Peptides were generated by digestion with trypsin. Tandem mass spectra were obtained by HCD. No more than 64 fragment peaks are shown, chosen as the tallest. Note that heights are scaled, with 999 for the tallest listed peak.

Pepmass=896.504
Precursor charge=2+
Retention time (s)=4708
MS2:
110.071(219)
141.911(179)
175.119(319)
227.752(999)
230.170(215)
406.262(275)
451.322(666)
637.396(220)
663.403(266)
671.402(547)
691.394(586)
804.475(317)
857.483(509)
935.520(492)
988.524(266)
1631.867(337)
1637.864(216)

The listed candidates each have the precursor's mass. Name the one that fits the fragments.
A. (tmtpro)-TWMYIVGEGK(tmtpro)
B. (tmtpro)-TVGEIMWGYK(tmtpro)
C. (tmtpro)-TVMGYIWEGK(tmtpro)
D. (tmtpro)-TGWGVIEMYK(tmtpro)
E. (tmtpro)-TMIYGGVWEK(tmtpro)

B, peptide (tmtpro)-TVGEIMWGYK(tmtpro).

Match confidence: almost certain, 99%
Ions assigned: 451.322 -> y1, 671.402 -> y3, 857.483 -> y4, 988.524 -> y5, 406.262 -> b1, 691.394 -> b4, 804.475 -> b5, 935.520 -> b6, 663.403 -> a4